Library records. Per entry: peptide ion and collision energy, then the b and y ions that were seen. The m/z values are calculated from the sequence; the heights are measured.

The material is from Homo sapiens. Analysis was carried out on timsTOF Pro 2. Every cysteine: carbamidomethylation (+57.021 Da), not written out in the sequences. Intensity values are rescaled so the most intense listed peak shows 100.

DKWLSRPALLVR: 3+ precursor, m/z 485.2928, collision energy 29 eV
<peaks>
m/z 387.27 intensité 35 y3+
m/z 412.78 intensité 68 y7++
m/z 430.21 intensité 75 b3+
m/z 456.29 intensité 36 y8++
m/z 500.36 intensité 17 y4+
m/z 512.83 intensité 52 y9++
m/z 543.29 intensité 27 b4+
m/z 605.87 intensité 100 y10++
m/z 668.45 intensité 99 y6+
m/z 911.58 intensité 52 y8+
</peaks>

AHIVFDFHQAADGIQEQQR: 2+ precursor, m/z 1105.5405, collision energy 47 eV
<peaks>
m/z 322.19 intensité 100 b3+
m/z 568.32 intensité 29 b5+
m/z 683.35 intensité 35 b6+
m/z 688.34 intensité 11 y5+
m/z 830.42 intensité 14 b7+
m/z 858.44 intensité 10 y7+
m/z 967.48 intensité 60 b8+
m/z 973.47 intensité 28 y8+
m/z 1095.54 intensité 65 b9+
m/z 1115.54 intensité 10 y10+
m/z 1237.61 intensité 10 b11+
m/z 1243.60 intensité 24 y11+
m/z 1352.64 intensité 10 b12+
m/z 1522.74 intensité 57 b14+
m/z 1527.73 intensité 24 y13+
m/z 1642.76 intensité 31 y14+
</peaks>

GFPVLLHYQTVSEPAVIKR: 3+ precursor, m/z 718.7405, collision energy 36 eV
<peaks>
m/z 302.15 intensité 8 b3+
m/z 342.23 intensité 79 y6++
m/z 401.22 intensité 55 b4+
m/z 416.30 intensité 30 y3+
m/z 450.27 intensité 52 y8++
m/z 514.30 intensité 62 b5+
m/z 515.37 intensité 55 y4+
m/z 586.40 intensité 46 y5+
m/z 614.36 intensité 41 y11++
m/z 627.39 intensité 42 b6+
m/z 683.46 intensité 100 y6+
m/z 695.89 intensité 57 y12++
m/z 764.42 intensité 61 y13++
m/z 764.45 intensité 9 b7+
m/z 812.50 intensité 55 y7+
m/z 820.96 intensité 30 y14++
m/z 877.50 intensité 42 y15++
m/z 899.53 intensité 37 y8+
m/z 927.04 intensité 54 y16++
m/z 975.56 intensité 8 y17++
m/z 998.60 intensité 19 y9+
m/z 1099.65 intensité 8 y10+
m/z 1156.61 intensité 8 b10+
m/z 1227.71 intensité 22 y11+
m/z 1390.77 intensité 37 y12+
m/z 1527.83 intensité 37 y13+
</peaks>

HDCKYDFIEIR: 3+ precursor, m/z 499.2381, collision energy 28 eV
<peaks>
m/z 253.09 intensité 64 b2+
m/z 271.11 intensité 50 b4++
m/z 288.20 intensité 92 y2+
m/z 352.64 intensité 41 b5++
m/z 410.16 intensité 20 b6++
m/z 413.12 intensité 18 b3+
m/z 417.25 intensité 53 y3+
m/z 483.69 intensité 100 b7++
m/z 530.33 intensité 55 y4+
m/z 541.22 intensité 37 b4+
m/z 661.30 intensité 8 b10++
m/z 677.40 intensité 67 y5+
m/z 679.82 intensité 28 y10++
m/z 704.28 intensité 40 b5+
m/z 792.43 intensité 79 y6+
m/z 819.31 intensité 48 b6+
m/z 955.49 intensité 16 y7+
m/z 966.38 intensité 10 b7+
m/z 1079.46 intensité 48 b8+
m/z 1083.58 intensité 8 y8+
</peaks>

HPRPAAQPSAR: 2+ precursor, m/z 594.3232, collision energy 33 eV
<peaks>
m/z 235.12 intensité 45 b2+
m/z 391.22 intensité 21 b3+
m/z 430.24 intensité 66 y4+
m/z 559.31 intensité 51 b5+
m/z 630.35 intensité 36 b6+
m/z 758.41 intensité 37 b7+
m/z 797.43 intensité 100 y8+
</peaks>

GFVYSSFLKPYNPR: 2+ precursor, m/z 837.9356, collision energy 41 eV
<peaks>
m/z 304.17 intensité 16 b3+
m/z 467.23 intensité 16 b4+
m/z 549.28 intensité 18 y4+
m/z 641.29 intensité 70 b6+
m/z 646.33 intensité 100 y5+
m/z 774.43 intensité 67 y6+
m/z 788.36 intensité 15 b7+
m/z 887.51 intensité 60 y7+
m/z 1034.58 intensité 33 y8+
m/z 1121.61 intensité 30 y9+
m/z 1208.64 intensité 34 y10+
m/z 1371.71 intensité 46 y11+
m/z 1403.70 intensité 36 b12+
m/z 1470.77 intensité 39 y12+
</peaks>

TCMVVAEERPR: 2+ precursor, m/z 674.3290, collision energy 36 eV
<peaks>
m/z 262.09 intensité 32 b2+
m/z 393.13 intensité 23 b3+
m/z 428.27 intensité 11 y3+
m/z 492.19 intensité 100 b4+
m/z 557.32 intensité 19 y4+
m/z 591.26 intensité 25 b5+
m/z 686.36 intensité 69 y5+
m/z 757.40 intensité 11 y6+
m/z 791.34 intensité 36 b7+
m/z 856.46 intensité 21 y7+
m/z 920.39 intensité 12 b8+
m/z 955.53 intensité 40 y8+
m/z 1086.57 intensité 20 y9+
</peaks>